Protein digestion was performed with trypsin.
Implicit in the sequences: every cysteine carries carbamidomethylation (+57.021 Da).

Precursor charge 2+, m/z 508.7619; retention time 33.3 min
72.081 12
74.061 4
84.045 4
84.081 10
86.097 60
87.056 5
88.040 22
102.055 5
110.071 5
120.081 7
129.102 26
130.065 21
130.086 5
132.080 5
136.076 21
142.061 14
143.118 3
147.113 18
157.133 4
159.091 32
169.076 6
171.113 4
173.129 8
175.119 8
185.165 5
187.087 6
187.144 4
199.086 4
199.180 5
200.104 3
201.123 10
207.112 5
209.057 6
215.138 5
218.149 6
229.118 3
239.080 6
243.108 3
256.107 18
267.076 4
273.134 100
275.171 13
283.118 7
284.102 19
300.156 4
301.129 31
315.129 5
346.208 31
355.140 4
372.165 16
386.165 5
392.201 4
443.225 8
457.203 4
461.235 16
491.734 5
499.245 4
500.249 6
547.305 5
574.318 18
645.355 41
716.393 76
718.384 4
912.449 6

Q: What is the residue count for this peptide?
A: Its length is 10 residues.

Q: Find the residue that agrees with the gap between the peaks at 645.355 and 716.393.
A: The difference is 71.038, which corresponds to alanine (A), residue mass 71.037.

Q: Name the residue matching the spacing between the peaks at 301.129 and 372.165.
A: Gap of 71.036 observed, consistent with residue mass 71.037 for alanine (A).

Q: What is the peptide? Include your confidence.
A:
* NWAAIDAGAK (prob. 99%)

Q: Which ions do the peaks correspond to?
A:
273.134: a2
716.393: y8
86.097: imm L/I
645.355: y7
159.091: imm W
346.208: y4
301.129: b2
129.102: y1-18
88.040: imm D
284.102: b2-17
147.113: y1
574.318: y6
372.165: b3
461.235: y5
275.171: y3
84.081: imm K-17
201.123: y2-17
443.225: y5-18
283.118: b2-18
218.149: y2
500.249: parent-17^2+
130.086: y1-17
87.056: a1
315.129: int. DAGA
355.140: b3-17
300.156: int. AID
229.118: int. ID
200.104: int. AGA

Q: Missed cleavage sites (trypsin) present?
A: None.